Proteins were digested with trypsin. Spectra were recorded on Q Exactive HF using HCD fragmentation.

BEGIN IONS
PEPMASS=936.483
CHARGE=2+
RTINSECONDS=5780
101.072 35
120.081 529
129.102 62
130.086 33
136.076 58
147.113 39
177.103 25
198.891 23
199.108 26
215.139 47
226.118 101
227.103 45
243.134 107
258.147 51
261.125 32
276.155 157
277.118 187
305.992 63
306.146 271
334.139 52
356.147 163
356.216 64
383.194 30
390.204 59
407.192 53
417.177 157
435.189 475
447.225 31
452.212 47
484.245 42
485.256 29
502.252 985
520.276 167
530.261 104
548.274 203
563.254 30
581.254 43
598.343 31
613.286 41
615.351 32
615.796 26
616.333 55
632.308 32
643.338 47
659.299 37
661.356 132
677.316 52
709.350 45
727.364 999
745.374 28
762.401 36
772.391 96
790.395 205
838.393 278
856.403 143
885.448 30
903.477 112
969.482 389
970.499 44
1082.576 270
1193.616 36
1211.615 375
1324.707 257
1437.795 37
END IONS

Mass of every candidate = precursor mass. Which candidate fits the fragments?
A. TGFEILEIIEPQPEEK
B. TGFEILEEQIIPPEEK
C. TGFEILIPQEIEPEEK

A = TGFEILEIIEPQPEEK. In terms of matched b and y ions, the counts are 17 for A, 12 for B and 10 for C.

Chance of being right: 99%
Peaks accounted for:
y6: 727.36
y4: 502.25
imm F: 120.08
b4: 435.19
y8: 969.48
y10: 1211.62
y7-H2O: 838.39
b3: 306.15
y9: 1082.58
y11: 1324.71
b7: 790.40
b5: 548.27
internal FE: 277.12
a5: 520.28
internal PEE: 356.15
b4-H2O: 417.18
y2: 276.16
y7: 856.40
b6: 661.36
b8: 903.48
internal EI: 243.13
b5-H2O: 530.26
internal PQ: 226.12
b7-H2O: 772.39
y1-H2O: 129.10
internal FEI: 390.20
a4: 407.19
internal GFE: 334.14
y2-H2O: 258.15
internal EPQP: 452.21
internal EI-CO: 215.14
b6-H2O: 643.34
y6-H2O: 709.35
internal EP: 227.10
internal PQPEE: 581.25
y4-H2O: 484.25
y5-NH3: 613.29
y1: 147.11
y12: 1437.80
a7: 762.40
y10-H2O: 1193.62
imm Q: 101.07
y1-NH3: 130.09
internal GFEI: 447.23
y8++: 485.26
internal EP-CO: 199.11